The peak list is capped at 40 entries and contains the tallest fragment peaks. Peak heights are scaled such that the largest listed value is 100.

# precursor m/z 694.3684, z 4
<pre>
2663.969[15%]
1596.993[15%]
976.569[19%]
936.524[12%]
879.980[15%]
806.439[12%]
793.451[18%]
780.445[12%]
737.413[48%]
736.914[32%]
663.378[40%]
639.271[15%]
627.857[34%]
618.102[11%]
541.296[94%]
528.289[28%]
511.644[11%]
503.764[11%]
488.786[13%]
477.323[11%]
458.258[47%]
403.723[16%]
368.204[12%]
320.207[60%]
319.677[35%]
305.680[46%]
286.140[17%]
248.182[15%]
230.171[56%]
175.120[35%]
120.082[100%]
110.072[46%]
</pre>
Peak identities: y(1) at 175.120 | y(5) at 528.289 | y(12)^2 at 627.857 | y(13)^2 at 663.378 | y(14)^2 at 736.914 | y(15)^2 at 793.451 | b(3) at 458.258 | b(4) at 639.271 | y(7)-17 at 780.445 | y(9)-17 at 976.569 | y(9)-17^2 at 488.786 | b(4)-98 at 541.296 | b(7)-98 at 806.439 | int. LGD at 286.140 | immonium F at 120.082 | tag ion at 230.171 | y(14)^2+i at 737.413
What it could be:
1. [+229.1629]-GGNT[+79.9663]PPALGDLFAGGFPVLRPAGQR, 90%
PTMs: a TMT 6/10/11-plex tag on the N-terminus and phosphorylation on T4; Elemental formula: C119[13C]4H194N34[15N]O36P; Calculated mass: 2773.4268 Da; Share of listed intensity explained: 65%; Backbone bonds with an ion: 8 of 24; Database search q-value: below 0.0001; Source protein: WAS/WASL-interacting protein family member 3 (Wipf3, P0C7L0); Species: Mus musculus

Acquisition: Material from Mus musculus was analysed. Sample conditions: method: TMT labelled, phosphopeptide enrichment, LC-MS/MS. Proteolysis: trypsin. Tandem mass spectra were obtained by HCD.